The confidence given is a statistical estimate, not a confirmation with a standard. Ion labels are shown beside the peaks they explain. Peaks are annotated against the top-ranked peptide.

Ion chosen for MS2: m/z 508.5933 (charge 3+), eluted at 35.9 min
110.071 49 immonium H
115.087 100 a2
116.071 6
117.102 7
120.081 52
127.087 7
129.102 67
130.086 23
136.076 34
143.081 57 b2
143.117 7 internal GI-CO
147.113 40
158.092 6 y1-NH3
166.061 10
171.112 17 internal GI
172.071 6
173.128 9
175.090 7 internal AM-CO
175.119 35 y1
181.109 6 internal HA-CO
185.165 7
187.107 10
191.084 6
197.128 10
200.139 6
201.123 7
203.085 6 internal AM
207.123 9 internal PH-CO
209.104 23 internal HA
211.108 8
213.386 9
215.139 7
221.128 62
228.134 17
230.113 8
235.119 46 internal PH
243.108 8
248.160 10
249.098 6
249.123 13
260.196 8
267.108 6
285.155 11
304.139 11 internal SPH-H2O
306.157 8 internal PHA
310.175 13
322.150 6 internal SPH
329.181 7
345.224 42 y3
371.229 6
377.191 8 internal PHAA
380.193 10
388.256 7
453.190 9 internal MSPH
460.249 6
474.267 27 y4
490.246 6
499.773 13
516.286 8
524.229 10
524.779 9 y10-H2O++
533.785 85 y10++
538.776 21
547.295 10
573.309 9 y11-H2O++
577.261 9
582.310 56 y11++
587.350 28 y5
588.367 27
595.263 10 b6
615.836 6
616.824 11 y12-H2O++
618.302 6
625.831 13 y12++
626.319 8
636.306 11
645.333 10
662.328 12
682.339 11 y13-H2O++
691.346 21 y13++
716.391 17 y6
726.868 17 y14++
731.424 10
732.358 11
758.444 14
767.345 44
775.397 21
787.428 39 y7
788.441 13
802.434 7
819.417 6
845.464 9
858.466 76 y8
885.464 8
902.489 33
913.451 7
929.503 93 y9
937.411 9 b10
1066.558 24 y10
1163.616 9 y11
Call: AAMSPHAAAELEGIR
ID confidence: near certain
Molecular formula: C64H106N20O21S
Theoretical neutral mass: 1522.7562 Da
Mass error: +1.2 ppm
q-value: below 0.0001
Observed mass: 1522.758 Da
Stretches of unproven order: G13-I14

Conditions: organism=Maribacter sp. MAR_2009_72. The sample: strain: MAR_2009_72 (DSM 29384); material: cells; medium: HaHa_100V with 0.3 g/L casamino acids; treatment: galactose; dose: 2 g/L; time: harvest at OD600 0.25. Proteins were cut into peptides with trypsin. Mass spectrometer Q Exactive HF, fragmentation HCD.